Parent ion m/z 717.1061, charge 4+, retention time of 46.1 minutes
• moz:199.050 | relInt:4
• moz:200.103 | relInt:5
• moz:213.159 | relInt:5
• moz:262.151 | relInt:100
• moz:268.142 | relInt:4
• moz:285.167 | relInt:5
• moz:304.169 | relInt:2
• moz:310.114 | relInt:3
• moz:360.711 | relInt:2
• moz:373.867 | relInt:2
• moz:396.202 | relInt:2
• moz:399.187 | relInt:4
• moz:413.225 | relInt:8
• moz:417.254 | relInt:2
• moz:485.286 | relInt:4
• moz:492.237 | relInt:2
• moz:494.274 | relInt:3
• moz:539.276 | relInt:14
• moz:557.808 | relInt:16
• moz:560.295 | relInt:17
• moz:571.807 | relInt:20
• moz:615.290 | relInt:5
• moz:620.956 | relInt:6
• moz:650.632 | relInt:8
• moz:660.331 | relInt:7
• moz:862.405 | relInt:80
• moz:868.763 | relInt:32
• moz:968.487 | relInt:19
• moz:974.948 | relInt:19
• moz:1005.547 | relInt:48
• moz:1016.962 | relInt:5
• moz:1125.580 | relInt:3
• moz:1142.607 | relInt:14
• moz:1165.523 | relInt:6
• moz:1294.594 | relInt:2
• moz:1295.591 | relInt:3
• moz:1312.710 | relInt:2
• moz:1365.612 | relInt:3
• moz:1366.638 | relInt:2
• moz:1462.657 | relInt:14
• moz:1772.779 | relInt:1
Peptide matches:
1) QRQPPLLGDHPAEYGEGRGFPSVDSR (very likely, 90%)
Modified residues: none | Elemental formula: C124H189N39O40 | Calculated monoisotopic mass: 2864.3954 Da | Error: -0.0 ppm | Intensity explained: 72% | Backbone bonds with an ion: 10 of 25 | Organism: Mus musculus | Observed mass: 2864.395 Da
Peaks accounted for:
m/z 262.151: y2
m/z 660.331: y6
m/z 539.276: y10 2+
m/z 862.405: y16 2+
m/z 620.956: y17 3+
m/z 1016.962: y19 2+
m/z 285.167: b2
m/z 413.225: b3
m/z 304.169: b5 2+
m/z 360.711: b6 2+
m/z 417.254: b7 2+
m/z 1005.547: b9
m/z 1142.607: b10
m/z 571.807: b10 2+
m/z 868.763: b24 3+
m/z 268.142: b2-NH3
m/z 396.202: b3-NH3
m/z 494.274: b9-H2O 2+
m/z 1125.580: b10-NH3
m/z 310.114: GDH internal
m/z 399.187: PSVD internal

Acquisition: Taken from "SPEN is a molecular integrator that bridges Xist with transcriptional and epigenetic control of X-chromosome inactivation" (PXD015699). Organism of origin: Mus musculus. Recorded for this sample: material: nuclear extract; extract: GFP-trap immunoprecipitate. Digestion enzyme: trypsin. Data were collected with HCD fragmentation on Q Exactive HF-X.